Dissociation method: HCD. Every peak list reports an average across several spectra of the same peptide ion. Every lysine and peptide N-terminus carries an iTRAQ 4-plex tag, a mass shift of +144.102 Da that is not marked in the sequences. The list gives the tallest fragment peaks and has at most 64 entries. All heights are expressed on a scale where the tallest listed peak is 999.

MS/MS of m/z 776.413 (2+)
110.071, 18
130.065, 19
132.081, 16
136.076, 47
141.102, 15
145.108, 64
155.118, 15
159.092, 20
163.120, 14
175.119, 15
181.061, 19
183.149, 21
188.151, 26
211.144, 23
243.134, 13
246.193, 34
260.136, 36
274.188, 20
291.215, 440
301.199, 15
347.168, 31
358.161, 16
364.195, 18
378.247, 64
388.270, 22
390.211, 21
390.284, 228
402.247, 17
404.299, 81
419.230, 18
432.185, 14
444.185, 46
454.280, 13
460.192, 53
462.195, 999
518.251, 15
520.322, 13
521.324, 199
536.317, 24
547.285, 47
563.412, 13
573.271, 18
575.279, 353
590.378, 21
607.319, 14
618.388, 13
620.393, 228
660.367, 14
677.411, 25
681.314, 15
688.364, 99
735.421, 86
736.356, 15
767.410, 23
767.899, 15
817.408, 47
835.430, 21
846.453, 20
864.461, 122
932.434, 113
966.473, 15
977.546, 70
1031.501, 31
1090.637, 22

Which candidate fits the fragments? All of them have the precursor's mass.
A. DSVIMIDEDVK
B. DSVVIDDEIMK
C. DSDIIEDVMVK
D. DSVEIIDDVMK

Result: C, DSDIIEDVMVK. A count of matched b and y ions gives 4 for A, 4 for B, 16 for C and 9 for D.

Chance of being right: 0.99
What each peak is:
cleaved tag	145.11
int(IE)	243.13
b1+	260.14
y1-NH3+	274.19
y1+	291.22
b2+	347.17
int(IED)	358.16
y2+	390.28
b3-H2O+	444.19
b3+	462.20
y3+	521.32
a4+	547.29
b4+	575.28
y4+	620.39
a5+	660.37
b5+	688.36
y5+	735.42
p-H2O++	767.41
p-NH3++	767.90
b6+	817.41
y6-H2O+	846.45
y6+	864.46
b7+	932.43
y7+	977.55
b8+	1031.50
y8+	1090.64